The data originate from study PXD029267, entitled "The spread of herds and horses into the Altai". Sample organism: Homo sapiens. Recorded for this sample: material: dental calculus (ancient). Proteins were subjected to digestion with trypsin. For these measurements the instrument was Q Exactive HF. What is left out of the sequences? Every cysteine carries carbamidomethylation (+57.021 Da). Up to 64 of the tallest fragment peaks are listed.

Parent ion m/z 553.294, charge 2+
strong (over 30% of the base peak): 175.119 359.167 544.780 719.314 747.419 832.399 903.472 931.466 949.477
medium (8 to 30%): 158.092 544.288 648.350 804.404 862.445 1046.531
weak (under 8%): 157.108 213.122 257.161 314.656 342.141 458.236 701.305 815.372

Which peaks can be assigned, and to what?
175.119 y1; 648.350 y5; 747.419 y6; 862.445 y7; 949.477 y8; 359.167 b3; 458.236 b4; 719.314 b6; 832.399 b7; 931.466 b8; 157.108 y1-18; 158.092 y1-17; 257.161 y2-17; 342.141 b3-17; 701.305 b6-18; 815.372 b7-17; 804.404 a7; 903.472 a8; 544.288 precursor-18^2+; 544.780 precursor-17^2+

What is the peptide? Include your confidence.
RSN(deam)VCTLVR
Probability: 99%
Close rivals: none

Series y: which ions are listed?
y1, y5, y6, y7 and y8.

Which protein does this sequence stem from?
Neutrophil elastase (ELANE, P08246), residues 183 to 191.

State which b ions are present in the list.
b3, b4, b6, b7 and b8.